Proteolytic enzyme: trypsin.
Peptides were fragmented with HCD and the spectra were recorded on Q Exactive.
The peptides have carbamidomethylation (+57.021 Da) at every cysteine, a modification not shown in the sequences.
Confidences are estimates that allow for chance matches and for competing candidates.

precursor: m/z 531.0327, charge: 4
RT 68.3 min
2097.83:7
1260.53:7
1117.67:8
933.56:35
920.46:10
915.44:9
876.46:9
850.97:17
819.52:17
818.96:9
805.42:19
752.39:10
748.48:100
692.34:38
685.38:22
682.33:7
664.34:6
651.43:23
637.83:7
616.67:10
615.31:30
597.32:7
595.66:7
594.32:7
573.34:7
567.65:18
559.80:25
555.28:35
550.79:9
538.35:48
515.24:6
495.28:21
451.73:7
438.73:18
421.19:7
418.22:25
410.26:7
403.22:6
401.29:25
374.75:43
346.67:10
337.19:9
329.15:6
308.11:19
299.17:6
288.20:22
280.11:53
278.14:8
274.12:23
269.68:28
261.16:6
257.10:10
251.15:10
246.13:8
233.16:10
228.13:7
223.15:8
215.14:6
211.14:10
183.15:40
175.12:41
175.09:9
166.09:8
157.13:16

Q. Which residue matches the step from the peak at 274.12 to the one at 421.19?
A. A difference of 147.07 is observed; it matches phenylalanine (F), residue mass 147.07.

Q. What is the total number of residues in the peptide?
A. It contains 18 residues.

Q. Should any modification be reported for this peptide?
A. Yes, it is modified: oxidation on M5.

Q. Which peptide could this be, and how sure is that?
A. {"ICFLM[Oxidation]AHDALNAPLHILR": "99%"}

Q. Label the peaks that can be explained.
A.
* 748.48 = y6
* 280.11 = internal-CF-CO
* 538.35 = y4
* 374.75 = y6++
* 175.12 = y1
* 183.15 = internal-PL-CO
* 933.56 = y8
* 269.68 = y4++
* 401.29 = y3
* 651.43 = y5
* 274.12 = b2
* 685.38 = y12++
* 288.20 = y2
* 308.11 = internal-CF
* 567.65 = y15+++
* 850.97 = y15++
* 819.52 = y7
* 251.15 = internal-LH
* 211.14 = internal-PL
* 616.67 = y16+++
* 246.13 = a2
* 223.15 = internal-LH-CO
* 1117.67 = y10
* 421.19 = b3
* 228.13 = internal-LN
* 410.26 = y7++
* 261.16 = y4-NH3++
* 299.17 = internal-ALN

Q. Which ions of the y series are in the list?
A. y1, y2, y3, y4, y5, y6, y7, y8, y10, y12, y15 and y16.